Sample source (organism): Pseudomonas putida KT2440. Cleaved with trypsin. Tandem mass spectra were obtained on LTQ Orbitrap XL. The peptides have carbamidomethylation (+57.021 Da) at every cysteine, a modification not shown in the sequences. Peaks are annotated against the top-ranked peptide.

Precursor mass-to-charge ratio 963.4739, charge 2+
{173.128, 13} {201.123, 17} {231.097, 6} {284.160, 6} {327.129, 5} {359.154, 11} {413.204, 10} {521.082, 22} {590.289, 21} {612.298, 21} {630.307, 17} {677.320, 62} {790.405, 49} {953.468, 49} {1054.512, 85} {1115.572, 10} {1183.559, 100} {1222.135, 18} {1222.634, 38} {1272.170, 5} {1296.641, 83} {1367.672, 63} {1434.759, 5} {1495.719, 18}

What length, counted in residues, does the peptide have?
It contains 17 residues.

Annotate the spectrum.
173.13 [a2], 201.12 [b2], 231.10 [internal-TE], 284.16 [b3-18], 359.15 [internal-TEQ], 413.20 [b4-18], 590.29 [y5], 612.30 [b6-18], 630.31 [b6], 677.32 [y6], 790.41 [y7], 953.47 [y8], 1054.51 [y9], 1183.56 [y10], 1296.64 [y11], 1367.67 [y12], 1495.72 [y13]

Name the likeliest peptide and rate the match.
SLTEQALETYLSSEQAR (99%)

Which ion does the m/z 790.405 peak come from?
That peak, m/z 790.405, is y7: the last 7 residues (LSSEQAR), charge 1+.

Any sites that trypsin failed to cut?
It has none.

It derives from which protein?
Probable efflux pump outer membrane protein TtgC (ttgC, Q88N32), residues 150 to 166.

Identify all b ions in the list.
b2 and b6.